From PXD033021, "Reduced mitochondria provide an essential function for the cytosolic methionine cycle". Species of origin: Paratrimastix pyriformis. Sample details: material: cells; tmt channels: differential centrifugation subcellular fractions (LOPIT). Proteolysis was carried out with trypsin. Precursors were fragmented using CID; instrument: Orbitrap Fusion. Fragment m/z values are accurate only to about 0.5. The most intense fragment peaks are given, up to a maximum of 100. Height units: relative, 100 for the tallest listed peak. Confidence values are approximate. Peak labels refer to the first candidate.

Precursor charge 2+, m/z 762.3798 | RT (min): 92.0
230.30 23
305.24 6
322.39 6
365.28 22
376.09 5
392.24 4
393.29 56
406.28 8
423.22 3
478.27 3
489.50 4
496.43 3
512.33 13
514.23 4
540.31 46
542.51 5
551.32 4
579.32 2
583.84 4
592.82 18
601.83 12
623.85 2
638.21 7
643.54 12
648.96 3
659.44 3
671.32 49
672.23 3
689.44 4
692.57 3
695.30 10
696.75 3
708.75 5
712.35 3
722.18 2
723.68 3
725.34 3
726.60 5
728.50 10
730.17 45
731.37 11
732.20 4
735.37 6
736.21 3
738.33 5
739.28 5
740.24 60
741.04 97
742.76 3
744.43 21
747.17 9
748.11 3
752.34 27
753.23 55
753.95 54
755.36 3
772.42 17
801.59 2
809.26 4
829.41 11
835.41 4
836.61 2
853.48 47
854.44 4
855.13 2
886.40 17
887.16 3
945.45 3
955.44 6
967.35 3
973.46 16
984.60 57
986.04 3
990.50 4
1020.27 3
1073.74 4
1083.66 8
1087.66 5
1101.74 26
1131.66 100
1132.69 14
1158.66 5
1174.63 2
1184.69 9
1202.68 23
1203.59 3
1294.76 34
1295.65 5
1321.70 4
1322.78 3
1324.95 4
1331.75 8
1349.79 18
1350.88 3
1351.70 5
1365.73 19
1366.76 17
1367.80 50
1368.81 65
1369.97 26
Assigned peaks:
ion	m/z
y(2)	322.39
y(3)	423.22
y(4)	551.32
y(6)	695.30
y(7)	752.34
y(8)	853.48
y(9)	984.60
y(10)	1131.66
b(1)	393.29
b(2)	540.31
b(3)	671.32
b(4)	772.42
b(5)	829.41
b(6)	886.40
b(7)	973.46
b(8)	1101.74
b(9)	1202.68
b(10)	1349.79
y(2)-17	305.24
y(3)-17	406.28
y(7)-17	735.37
y(8)-18	835.41
b(7)-18	955.44
b(8)-18	1083.66
b(9)-18	1184.69
b(10)-18	1331.75
a(1)	365.28
a(2)	512.33
a(3)	643.54
a(4)	744.43
p-18^2	753.23
b(3) isotope	672.23
y(7)-17 isotope	736.21
y(8) isotope	854.44
y(10) isotope	1132.69
b(9) isotope	1203.59
b(10) isotope	1350.88
Top candidate: (tmt)-YFMTGGSQTFR (prob. 99%)
Precursor mass error: +0.6 ppm | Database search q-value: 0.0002 | Protein match: K+ channel tetramerization subfamily protein (PAPYR_6096, A0ABQ8ULB0) | Position in protein: 285-295 | Measured neutral mass: 1522.745 Da